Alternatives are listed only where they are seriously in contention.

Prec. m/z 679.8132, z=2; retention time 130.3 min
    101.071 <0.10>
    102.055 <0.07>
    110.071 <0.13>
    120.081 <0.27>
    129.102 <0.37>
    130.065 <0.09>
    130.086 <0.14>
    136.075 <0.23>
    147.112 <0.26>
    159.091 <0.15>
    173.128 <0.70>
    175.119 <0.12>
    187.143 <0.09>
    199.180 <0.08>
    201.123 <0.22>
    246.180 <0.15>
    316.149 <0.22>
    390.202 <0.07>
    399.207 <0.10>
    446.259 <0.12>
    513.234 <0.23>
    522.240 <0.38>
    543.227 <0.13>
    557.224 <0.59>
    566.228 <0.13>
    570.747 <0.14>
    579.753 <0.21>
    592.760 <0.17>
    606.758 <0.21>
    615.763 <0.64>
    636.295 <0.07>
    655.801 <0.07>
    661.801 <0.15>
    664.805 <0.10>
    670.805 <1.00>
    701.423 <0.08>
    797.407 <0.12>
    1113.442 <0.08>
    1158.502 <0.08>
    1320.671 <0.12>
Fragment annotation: none made
Possible sequences: unknown
Observed mass: 1357.612 Da

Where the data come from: Species in the dataset: Homo sapiens and Mus musculus. Digested with trypsin. The experiment used Q Exactive as its mass spectrometer.